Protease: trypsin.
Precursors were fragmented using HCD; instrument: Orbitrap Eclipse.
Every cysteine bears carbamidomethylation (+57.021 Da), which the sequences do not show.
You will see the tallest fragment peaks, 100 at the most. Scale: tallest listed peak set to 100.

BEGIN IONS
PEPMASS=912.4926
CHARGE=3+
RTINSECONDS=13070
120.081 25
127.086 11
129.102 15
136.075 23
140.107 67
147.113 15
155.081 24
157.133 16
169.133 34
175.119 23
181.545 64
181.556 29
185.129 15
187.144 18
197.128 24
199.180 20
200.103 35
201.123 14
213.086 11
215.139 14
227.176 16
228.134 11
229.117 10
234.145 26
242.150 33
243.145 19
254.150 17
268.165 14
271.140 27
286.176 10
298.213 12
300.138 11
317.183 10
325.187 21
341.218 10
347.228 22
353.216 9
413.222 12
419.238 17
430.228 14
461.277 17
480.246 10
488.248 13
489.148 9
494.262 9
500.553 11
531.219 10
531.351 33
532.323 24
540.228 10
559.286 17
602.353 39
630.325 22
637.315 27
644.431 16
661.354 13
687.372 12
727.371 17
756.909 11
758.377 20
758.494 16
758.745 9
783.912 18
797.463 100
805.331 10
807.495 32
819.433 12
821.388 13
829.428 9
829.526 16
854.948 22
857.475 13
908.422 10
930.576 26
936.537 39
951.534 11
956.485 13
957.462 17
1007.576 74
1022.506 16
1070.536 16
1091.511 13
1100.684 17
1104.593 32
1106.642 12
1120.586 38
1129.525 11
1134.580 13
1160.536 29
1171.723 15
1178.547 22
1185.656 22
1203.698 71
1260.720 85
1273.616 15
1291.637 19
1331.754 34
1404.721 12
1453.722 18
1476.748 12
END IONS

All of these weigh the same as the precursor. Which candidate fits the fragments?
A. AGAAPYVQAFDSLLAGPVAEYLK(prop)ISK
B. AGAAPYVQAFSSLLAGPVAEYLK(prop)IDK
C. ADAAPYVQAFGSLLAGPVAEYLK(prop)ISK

Candidate A. A count of matched b and y ions gives 21 for A, 6 for B and 17 for C.

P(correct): 0.90
Assigned peaks:
120.08	Imm-F
129.10	y1-H2O
136.08	Imm-Y
147.11	y1
200.10	b3
234.15	y2
242.15	internal-LAG
243.15	a4
254.15	internal-GPV
268.17	internal-PVA
271.14	b4
298.21	internal-LLA
325.19	internal-AGPV
347.23	y3
461.28	internal-YLK(prop)
488.25	internal-PYVQ
531.35	y4
559.29	internal-PYVQA
602.35	y10++
630.33	b7
644.43	y5
758.38	b8
807.50	y6
936.54	y7
1007.58	y8
1091.51	b11
1106.64	y9
1160.54	b12-H2O
1178.55	b12
1203.70	y10
1260.72	y11
1273.62	b13-H2O
1291.64	b13
1331.75	y12
1404.72	b14